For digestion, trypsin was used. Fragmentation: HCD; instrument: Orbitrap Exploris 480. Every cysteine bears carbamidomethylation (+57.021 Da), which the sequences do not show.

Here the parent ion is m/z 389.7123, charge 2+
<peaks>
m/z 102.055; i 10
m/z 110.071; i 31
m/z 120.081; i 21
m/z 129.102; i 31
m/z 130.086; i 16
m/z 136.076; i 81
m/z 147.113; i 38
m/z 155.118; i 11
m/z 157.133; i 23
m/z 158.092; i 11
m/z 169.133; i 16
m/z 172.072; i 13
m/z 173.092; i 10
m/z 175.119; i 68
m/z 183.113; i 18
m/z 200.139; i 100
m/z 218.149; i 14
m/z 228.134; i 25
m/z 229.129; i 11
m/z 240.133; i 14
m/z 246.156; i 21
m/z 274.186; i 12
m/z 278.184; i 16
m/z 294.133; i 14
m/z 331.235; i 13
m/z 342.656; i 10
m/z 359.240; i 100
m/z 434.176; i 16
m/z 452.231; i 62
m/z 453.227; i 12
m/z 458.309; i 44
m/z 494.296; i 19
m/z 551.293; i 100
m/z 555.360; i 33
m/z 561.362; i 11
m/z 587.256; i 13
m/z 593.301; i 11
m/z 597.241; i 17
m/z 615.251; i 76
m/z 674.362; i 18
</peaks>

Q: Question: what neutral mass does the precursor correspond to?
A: 777.410 Da; that is (m/z − 1.00728) times 2.

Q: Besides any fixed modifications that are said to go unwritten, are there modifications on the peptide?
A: No, none to report.

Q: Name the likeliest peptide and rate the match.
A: NLVGYGR
Assignment confidence: 90%
Lower-ranked matches: none close

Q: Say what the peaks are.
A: 136.076 [immonium Y]; 158.092 [y1-NH3+]; 175.119 [y1+]; 200.139 [a2+]; 228.134 [b2+]; 452.231 [y4+]; 551.293 [y5+]
Probable co-eluting peptide: EGHGAYPVLAR, charge 3, m/z 390.54; its peaks: 246.156 [y2+]; 359.240 [y3+]; 458.309 [y4+]; 555.360 [y5+]; 615.251 [b6+]